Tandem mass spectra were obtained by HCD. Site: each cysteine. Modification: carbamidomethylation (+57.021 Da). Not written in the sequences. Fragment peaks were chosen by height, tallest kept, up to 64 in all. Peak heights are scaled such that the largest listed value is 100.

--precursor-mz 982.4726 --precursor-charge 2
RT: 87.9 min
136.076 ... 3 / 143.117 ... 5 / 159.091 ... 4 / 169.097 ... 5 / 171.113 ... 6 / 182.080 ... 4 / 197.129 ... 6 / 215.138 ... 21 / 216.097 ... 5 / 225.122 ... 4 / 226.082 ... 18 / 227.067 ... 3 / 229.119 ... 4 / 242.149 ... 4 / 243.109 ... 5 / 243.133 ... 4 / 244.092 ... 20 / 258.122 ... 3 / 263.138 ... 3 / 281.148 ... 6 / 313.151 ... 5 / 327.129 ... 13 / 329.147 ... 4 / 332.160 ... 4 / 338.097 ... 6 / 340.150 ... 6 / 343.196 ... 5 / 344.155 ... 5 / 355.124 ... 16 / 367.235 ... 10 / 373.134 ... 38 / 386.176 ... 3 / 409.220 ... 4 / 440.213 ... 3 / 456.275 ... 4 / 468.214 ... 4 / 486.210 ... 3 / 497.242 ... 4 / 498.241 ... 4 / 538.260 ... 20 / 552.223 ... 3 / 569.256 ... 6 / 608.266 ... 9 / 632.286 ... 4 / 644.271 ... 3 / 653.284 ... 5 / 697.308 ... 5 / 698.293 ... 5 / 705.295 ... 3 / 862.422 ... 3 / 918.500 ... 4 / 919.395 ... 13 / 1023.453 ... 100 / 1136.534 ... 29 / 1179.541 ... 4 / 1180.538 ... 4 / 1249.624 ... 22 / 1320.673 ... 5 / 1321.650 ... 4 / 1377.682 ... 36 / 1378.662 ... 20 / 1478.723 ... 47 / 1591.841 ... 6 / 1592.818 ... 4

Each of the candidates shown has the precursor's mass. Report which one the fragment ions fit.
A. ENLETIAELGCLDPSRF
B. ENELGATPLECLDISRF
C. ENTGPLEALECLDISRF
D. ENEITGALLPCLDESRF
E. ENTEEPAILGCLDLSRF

Choice D (ENEITGALLPCLDESRF). Looking at matched b and y ions, we get 5 for A, 7 for B, 2 for C, 12 for D and 2 for E.

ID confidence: 99%
Labelled peaks: 409.220 y3 | 538.260 y4 | 653.284 y5 | 1023.453 y8 | 1136.534 y9 | 1249.624 y10 | 1320.673 y11 | 1377.682 y12 | 1478.723 y13 | 244.092 b2 | 373.134 b3 | 486.210 b4 | 226.082 b2-H2O | 227.067 b2-NH3 | 355.124 b3-H2O | 468.214 b4-H2O | 569.256 b5-H2O | 697.308 b7-H2O | 698.293 b7-NH3 | 216.097 a2 | 197.129 IT-H2O internal | 215.138 IT internal | 225.122 EI-H2O internal | 229.119 LD internal | 242.149 GAL internal | 243.133 EI internal | 343.196 ITGA internal